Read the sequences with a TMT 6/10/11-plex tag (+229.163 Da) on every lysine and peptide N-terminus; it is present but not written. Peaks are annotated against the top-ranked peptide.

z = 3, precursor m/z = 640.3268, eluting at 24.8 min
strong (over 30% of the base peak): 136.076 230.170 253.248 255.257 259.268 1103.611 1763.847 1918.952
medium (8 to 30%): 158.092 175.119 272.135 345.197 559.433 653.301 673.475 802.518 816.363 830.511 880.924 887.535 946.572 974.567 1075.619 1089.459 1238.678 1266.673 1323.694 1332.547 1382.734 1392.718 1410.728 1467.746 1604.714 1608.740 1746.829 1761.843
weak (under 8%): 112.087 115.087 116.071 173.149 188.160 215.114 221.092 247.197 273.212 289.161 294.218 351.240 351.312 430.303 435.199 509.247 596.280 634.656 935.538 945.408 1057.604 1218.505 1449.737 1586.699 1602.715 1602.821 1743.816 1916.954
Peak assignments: 175.119: y1 +R; 289.161: y3 +GG; 509.247: y5 +GY; 596.280: y6 +S; 653.301: y7 +G; 816.363: y8 +Y; 945.408: y9 +E; 1089.459: y11 +GS; 1218.505: y12 +E; 1332.547: y13 +N; 294.218: b1^2+ +K; 351.240: b2^2+ +N; 830.511: b3 +E; 887.535: b4 +G; 974.567: b5 +S; 1103.611: b6 +E; 1266.673: b7 +Y; 1323.694: b8 +G; 1410.728: b9 +S; 1467.746: b10 +G; 158.092: y1-NH3; 215.114: y2-NH3; 272.135: y3-NH3; 435.199: y4-NH3; 1392.718: b9-H2O; 1449.737: b10-H2O; 559.433: a1; 673.475: a2; 802.518: a3; 946.572: a5; 1075.619: a6; 1238.678: a7; 1382.734: a9; 634.656: p-NH3^3+; 112.087: R-NH3 immonium; 136.076: Y immonium; 230.170: intact tag
Suggested sequence: KNEGSEYGSGYGGR, probability 99%
Precursor error: -0.0 ppm
Backbone bonds with an ion: 12 of 13
Source protein: Uncharacterized protein (KIW84_011824, A0A9D5BFW8)
Protein positions: 187-200
Measured neutral mass: 1917.959 Da
Stretches of unproven order: none

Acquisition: The sample analysed here came from Lathyrus oleraceus subsp. oleraceus. Sample conditions: material: seed protein isolate. Enzymatic digestion was performed using trypsin. For these measurements the instrument was Q Exactive.